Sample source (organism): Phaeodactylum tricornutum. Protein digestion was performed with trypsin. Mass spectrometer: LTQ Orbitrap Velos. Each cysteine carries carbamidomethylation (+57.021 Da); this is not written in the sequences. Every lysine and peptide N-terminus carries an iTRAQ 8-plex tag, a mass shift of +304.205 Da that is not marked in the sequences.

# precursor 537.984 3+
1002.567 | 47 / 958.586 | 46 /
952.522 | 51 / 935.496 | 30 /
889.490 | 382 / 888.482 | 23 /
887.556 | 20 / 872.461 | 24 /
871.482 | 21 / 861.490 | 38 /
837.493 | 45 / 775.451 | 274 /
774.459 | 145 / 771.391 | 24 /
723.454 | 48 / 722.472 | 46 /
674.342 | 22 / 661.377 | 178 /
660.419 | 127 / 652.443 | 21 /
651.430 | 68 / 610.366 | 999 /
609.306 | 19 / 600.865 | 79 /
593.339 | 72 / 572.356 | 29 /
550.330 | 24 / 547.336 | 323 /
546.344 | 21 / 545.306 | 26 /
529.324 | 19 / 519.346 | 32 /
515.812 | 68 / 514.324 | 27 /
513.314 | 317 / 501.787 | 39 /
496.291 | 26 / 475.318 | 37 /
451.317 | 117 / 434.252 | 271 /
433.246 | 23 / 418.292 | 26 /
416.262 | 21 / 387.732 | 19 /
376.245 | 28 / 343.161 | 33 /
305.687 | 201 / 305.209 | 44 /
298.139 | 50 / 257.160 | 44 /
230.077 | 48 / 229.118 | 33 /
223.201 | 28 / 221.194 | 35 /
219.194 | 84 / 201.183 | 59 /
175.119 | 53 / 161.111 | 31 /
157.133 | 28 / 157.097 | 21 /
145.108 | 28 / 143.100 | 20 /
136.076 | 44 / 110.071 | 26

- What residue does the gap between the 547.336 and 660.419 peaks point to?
  Gap 113.083: leucine or isoleucine (L/I), residue mass 113.084.

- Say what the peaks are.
  y1+ +R (175.12); y3+ +QL (416.26); y4+ +P (513.31); y4++ (257.16); y5+ +P (610.37); y5++ (305.69); y6+ +L (723.45); y7+ +N (837.49); y8+ +D (952.52); b1+ +E (434.25); b2+ +L (547.34); b3+ +L (660.42); b4+ +D (775.45); b5+ +N (889.49); b6+ +L (1002.57); y4-NH3+ (496.29); y5-NH3+ (593.34); y8-NH3+ (935.50); b2-H2O+ (529.32); b5-H2O+ (871.48); b5-NH3+ (872.46); a2+ (519.35); internal LD (229.12); internal DN (230.08); internal LDN (343.16)

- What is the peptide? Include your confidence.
  ELLDNLPPQLR
Certainty: confident

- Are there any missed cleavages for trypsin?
  Count: 0.

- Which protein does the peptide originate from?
  Plastid lipid-associated protein/fibrillin conserved domain-containing protein (PTTT1_LOCUS54028, A0A8J9SJ76), residues 182 to 192.

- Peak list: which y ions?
  y1, y3, y4, y5, y6, y7 and y8.

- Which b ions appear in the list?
  b1, b2, b3, b4, b5 and b6.